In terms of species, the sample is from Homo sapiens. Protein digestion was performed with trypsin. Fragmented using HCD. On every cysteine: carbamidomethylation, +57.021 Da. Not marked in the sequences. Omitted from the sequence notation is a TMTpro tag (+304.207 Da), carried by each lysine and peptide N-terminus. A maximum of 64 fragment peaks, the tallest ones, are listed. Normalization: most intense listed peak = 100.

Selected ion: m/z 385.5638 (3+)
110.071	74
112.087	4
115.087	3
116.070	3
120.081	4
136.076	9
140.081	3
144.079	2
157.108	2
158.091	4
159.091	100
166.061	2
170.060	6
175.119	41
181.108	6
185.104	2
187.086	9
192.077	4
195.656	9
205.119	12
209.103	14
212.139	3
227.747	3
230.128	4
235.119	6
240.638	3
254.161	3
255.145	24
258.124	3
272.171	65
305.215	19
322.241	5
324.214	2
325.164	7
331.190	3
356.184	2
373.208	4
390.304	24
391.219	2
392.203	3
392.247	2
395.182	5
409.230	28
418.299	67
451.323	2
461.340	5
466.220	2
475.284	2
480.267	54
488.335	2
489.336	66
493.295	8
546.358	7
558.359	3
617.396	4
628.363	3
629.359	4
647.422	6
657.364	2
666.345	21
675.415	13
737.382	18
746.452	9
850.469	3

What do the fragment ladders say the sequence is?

Neutral mass 1153.670 Da (precursor m/z 385.5638, 3+).

The y series goes from the C-terminus, and its starting value is water plus a proton (19.018):
y1 175.119: +156.101 = R
y2 272.171: +97.052 = P
y3 409.230: +137.059 = H
y4 480.267: +71.037 = A
y5 666.345: +186.078 = W
y6 737.382: +71.037 = A
Subtract the last y ion from the whole peptide (MH+): 417.29 = L/I with the terminal +304.21

Stepping through the b ions from the N-terminus, beginning from a proton (1.007):
b1 418.299: +417.292 = L/I with the terminal +304.21
b2 489.336: +71.037 = A
b3 675.415: +186.079 = W
b4 746.452: +71.037 = A
From the final b ion to the full peptide (MH+, water subtracted): 390.21 = a gap (residues unknown)

This spectrum was matched to IAWAHPR, which has a computed mass of 1153.668 Da. The ladders do not distinguish L from I.

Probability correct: 99%
Identified fragments: imm(W) at 159.091, imm(H) at 110.071, b1 at 418.299, b2 at 489.336, y2 at 272.171, y4 at 480.267, y1 at 175.119, y3 at 409.230, y2-NH3 at 255.145, a1 at 390.304, y5 at 666.345, cleaved tag at 305.215, y6 at 737.382, internal-AH at 209.103, b3 at 675.415, y3++ at 205.119, b4 at 746.452, y5-NH3++ at 325.164, internal-HP at 235.119, a3 at 647.422, internal-AH-CO at 181.108, a2 at 461.340, internal-WAH at 395.182, internal-AW-CO at 230.128, y1-NH3 at 158.091, imm(R-NH3) at 112.087, y3-NH3 at 392.203, y4++ at 240.638, y2-H2O at 254.161, internal-AW at 258.124, y1-H2O at 157.108, y3-H2O at 391.219, internal-AWAH at 466.220